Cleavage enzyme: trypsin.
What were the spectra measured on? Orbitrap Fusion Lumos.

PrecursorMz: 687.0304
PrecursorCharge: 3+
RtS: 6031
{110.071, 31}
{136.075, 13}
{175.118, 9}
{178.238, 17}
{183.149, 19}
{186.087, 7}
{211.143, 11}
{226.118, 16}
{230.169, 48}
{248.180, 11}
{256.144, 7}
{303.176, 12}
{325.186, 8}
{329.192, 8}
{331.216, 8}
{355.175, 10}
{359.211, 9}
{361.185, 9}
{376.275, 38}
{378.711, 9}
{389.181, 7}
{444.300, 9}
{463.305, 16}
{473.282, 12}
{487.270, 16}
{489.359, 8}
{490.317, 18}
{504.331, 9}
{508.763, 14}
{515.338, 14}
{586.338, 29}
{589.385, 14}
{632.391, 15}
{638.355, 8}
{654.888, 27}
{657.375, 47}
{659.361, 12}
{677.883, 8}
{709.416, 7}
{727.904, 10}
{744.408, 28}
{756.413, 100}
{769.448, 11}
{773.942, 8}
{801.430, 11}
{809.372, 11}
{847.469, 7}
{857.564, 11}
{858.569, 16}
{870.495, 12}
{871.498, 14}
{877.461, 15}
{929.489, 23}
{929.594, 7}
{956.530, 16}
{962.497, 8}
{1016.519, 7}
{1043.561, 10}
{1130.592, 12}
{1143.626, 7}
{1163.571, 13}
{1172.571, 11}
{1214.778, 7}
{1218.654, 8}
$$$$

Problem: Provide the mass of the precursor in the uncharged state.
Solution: Neutral mass: 2058.069 Da; formula: (m/z − 1.00728) × 3.

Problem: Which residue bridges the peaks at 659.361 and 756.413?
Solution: Gap: 97.052 | Match: proline (P) | Residue mass: 97.053

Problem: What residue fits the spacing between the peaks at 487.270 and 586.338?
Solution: The match is valine (V): gap 99.068, residue mass 99.068.

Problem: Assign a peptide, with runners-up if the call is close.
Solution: (tmt)-EQVASGQSSSLPWAVAGR (prob. 0.99)

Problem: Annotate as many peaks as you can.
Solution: y1+ (175.118); whole tag (230.169); y3+ (303.176); a1+ (331.216); int. PWA (355.175); b1+ (359.211); y7++ (378.711); y5+ (473.282); b2+ (487.270); b3+ (586.338); b4+ (657.375); y6+ (659.361); b5+ (744.408); y7+ (756.413); b6+ (801.430); b7+ (929.489); y9+ (956.530); b8+ (1016.519); y10+ (1043.561); y11+ (1130.592); b10-H2O+ (1172.571)